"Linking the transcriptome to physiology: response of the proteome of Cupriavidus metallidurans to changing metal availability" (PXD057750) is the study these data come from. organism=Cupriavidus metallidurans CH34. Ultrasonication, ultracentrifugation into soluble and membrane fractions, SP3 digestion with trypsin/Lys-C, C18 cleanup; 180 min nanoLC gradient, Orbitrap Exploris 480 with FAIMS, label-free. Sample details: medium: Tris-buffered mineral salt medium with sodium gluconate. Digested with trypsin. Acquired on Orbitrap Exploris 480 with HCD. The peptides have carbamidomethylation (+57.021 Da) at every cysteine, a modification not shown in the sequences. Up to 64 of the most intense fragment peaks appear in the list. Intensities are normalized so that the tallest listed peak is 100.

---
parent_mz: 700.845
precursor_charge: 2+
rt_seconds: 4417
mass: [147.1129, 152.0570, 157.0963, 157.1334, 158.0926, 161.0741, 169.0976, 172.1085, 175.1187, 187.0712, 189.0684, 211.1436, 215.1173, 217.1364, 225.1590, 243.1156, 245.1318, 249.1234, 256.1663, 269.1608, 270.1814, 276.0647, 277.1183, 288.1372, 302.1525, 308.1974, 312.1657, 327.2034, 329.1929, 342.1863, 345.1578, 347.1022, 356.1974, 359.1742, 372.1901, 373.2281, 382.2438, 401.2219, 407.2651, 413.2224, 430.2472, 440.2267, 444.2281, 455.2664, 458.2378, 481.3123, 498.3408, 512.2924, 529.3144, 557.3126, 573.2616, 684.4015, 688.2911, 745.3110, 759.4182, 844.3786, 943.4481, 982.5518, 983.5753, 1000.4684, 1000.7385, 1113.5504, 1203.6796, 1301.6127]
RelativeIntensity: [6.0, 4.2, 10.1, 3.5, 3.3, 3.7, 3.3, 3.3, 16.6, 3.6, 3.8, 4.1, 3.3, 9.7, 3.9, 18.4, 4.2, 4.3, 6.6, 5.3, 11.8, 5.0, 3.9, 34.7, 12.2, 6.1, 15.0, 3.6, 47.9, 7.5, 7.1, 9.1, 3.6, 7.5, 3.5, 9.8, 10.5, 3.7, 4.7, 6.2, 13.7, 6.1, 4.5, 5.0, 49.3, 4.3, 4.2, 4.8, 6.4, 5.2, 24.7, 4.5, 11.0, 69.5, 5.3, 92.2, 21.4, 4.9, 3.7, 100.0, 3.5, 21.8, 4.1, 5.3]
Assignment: VGMLGVVGDDEPGR - almost certain
Modifications: none
Matched intensity: 77%
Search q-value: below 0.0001
Order taken from the database: P12-G13
Peak identities:
175.1187	y1
329.1929	y3
573.2616	y5
688.2911	y6
745.3110	y7
844.3786	y8
1000.4684	y10
1113.5504	y11
1301.6127	y13
157.0963	b2
288.1372	b3
401.2219	b4
458.2378	b5
557.3126	b6
943.4481	b10
158.0926	y1-17
312.1657	y3-17
440.2267	y4-18
373.2281	a4
430.2472	a5
529.3144	a6
161.0741	internal-GM-28
189.0684	internal-GM
217.1364	internal-ML-28
245.1318	internal-ML
256.1663	internal-GVV
270.1814	internal-LGV
302.1525	internal-GML
359.1742	internal-GMLG